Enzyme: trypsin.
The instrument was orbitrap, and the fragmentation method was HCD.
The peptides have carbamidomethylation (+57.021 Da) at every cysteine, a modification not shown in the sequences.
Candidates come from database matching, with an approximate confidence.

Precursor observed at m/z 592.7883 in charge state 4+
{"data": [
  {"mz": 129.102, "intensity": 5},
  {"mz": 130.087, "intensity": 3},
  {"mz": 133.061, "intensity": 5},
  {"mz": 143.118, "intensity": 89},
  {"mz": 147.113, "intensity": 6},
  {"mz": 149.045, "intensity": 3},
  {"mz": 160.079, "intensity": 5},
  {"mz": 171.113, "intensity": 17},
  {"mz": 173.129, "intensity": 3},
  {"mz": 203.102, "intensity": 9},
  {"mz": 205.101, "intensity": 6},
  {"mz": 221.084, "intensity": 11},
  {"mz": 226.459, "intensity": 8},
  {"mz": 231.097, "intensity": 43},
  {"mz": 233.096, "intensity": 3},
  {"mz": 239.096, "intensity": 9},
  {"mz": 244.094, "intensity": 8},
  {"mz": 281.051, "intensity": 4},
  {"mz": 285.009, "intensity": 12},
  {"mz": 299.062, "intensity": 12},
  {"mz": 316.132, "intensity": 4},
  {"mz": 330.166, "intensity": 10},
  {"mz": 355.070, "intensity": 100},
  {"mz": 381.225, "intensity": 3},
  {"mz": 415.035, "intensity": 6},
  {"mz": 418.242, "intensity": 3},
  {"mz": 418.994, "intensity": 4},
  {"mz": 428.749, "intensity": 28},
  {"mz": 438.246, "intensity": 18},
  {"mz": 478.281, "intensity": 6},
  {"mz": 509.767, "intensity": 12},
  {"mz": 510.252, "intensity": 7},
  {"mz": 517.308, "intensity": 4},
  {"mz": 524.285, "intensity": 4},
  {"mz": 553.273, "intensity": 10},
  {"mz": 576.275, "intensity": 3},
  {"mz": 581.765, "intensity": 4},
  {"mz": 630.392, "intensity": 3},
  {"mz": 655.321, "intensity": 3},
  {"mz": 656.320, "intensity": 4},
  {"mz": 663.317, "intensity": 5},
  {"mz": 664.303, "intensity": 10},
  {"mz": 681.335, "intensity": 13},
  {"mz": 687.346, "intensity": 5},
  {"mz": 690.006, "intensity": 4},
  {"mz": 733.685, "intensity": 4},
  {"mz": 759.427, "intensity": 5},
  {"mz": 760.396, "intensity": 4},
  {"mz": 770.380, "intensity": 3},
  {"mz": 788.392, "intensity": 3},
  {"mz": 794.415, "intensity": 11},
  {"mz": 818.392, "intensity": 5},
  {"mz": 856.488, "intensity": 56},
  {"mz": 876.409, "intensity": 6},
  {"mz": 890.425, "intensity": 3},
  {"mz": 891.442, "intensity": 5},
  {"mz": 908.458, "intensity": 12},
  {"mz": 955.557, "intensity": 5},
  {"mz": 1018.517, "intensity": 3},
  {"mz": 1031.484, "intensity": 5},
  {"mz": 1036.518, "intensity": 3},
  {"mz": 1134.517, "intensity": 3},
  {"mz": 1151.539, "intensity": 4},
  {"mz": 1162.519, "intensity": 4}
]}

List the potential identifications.
  GLMTTIHAYTQDQNLQDGPHK (secure, 99%)

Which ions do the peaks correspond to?
147.113	y1
381.225	y3
438.246	y4
553.273	y5
681.335	y6
794.415	y7
908.458	y8
1036.518	y9
1151.539	y10
576.275	y10 2+
876.409	y15 2+
171.113	b2
129.102	y1-H2O
130.087	y1-NH3
663.317	y6-H2O
664.303	y6-NH3
510.252	y9-NH3 2+
1134.517	y10-NH3
143.118	a2

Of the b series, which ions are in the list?
b2.

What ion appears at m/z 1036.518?
That's y9 at m/z 1036.518, in other words the last 9 residues (QNLQDGPHK), charge 1+.

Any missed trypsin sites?
Zero.